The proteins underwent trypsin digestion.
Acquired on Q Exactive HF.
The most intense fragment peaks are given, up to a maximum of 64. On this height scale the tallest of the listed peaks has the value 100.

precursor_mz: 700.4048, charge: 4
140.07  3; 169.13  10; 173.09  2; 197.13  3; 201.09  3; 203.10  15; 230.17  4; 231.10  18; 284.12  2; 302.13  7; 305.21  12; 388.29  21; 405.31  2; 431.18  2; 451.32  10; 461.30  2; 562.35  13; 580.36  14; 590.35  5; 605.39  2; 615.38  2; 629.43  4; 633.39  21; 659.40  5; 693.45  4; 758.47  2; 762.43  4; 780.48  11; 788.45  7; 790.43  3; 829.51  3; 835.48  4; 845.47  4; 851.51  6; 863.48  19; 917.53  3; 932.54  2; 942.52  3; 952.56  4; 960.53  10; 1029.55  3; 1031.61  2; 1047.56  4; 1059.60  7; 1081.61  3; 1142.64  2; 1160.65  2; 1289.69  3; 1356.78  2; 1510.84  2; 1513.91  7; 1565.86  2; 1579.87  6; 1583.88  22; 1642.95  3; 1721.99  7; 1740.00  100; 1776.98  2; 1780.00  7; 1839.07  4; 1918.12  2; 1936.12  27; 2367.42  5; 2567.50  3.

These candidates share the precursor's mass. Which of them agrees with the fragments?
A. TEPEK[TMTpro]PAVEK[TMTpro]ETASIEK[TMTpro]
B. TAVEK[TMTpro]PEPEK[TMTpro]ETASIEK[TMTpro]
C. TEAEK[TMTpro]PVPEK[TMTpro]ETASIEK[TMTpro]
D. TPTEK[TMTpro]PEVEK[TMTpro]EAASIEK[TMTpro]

C - TEAEK[TMTpro]PVPEK[TMTpro]ETASIEK[TMTpro].

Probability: 99%
Peak labels: 169.13: int. PV-CO; 173.09: int. TA; 197.13: int. PV; 201.09: int. EA; 203.10: a2; 231.10: b2; 284.12: b3-H2O; 302.13: b3; 305.21: whole tag; 431.18: b4; 451.32: y1; 562.35: y2-H2O; 580.36: y2; 615.38: int. AEK[TMTpro]-H2O; 629.43: int. K[TMTpro]PV; 633.39: int. AEK[TMTpro]; 659.40: int. EK[TMTpro]P; 693.45: y3; 758.47: int. EK[TMTpro]PV; 762.43: int. EAEK[TMTpro]; 780.48: y4; 788.45: int. PEK[TMTpro]E; 835.48: a5; 845.47: b5-H2O; 851.51: y5; 863.48: b5; 932.54: a6; 942.52: b6-H2O; 952.56: y6; 960.53: b6; 1031.61: a7; 1059.60: b7; 1081.61: y7; 1513.91: y8; 1642.95: y9; 1721.99: y10-H2O; 1740.00: y10; 1839.07: y11; 1918.12: y12-H2O; 1936.12: y12